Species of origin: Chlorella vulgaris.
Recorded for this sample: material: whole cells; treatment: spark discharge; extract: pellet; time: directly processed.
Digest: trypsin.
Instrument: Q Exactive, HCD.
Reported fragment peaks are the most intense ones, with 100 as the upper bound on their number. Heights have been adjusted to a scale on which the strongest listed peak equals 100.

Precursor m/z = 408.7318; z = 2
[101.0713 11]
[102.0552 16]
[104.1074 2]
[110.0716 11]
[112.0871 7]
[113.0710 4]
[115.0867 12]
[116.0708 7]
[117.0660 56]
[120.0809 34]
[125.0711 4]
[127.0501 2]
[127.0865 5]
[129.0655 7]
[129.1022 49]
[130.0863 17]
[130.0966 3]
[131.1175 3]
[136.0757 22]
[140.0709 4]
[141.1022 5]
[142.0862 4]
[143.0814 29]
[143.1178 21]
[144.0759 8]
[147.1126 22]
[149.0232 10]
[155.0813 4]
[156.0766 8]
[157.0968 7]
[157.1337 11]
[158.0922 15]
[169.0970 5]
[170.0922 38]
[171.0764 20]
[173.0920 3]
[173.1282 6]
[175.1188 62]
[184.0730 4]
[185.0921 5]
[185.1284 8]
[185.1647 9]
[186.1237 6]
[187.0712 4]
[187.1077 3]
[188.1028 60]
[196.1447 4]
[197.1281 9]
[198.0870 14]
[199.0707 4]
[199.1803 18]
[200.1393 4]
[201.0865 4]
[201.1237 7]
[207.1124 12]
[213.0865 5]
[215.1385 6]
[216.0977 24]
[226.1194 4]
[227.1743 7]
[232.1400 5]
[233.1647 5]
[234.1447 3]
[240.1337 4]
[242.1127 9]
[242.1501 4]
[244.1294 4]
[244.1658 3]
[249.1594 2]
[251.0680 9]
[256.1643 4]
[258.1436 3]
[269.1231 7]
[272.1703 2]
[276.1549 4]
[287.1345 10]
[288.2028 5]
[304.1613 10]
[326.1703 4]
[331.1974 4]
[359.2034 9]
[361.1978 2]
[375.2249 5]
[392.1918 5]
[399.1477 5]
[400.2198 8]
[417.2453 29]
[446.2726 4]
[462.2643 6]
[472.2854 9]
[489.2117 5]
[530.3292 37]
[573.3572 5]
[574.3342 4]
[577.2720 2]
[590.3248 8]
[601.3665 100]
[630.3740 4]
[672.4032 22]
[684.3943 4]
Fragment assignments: 175.1188 is y1+ +R | 304.1613 is y2+ +E | 417.2453 is y3+ +L | 530.3292 is y4+ +L | 601.3665 is y5+ +A | 672.4032 is y6+ +A | 216.0977 is b2+ +[Carbamidomethyl]-SA | 287.1345 is b3+ +A | 400.2198 is b4+ +L | 158.0922 is y1-NH3+ | 198.0870 is b2-H2O+ | 269.1231 is b3-H2O+ | 117.0660 is a1+ | 188.1028 is a2+ | 256.1643 is int(AAL) | 102.0552 is immonium E | 112.0871 is immonium R-NH3
Candidates:
1) [Carbamidomethyl]-SAALLER (leaning, 80%)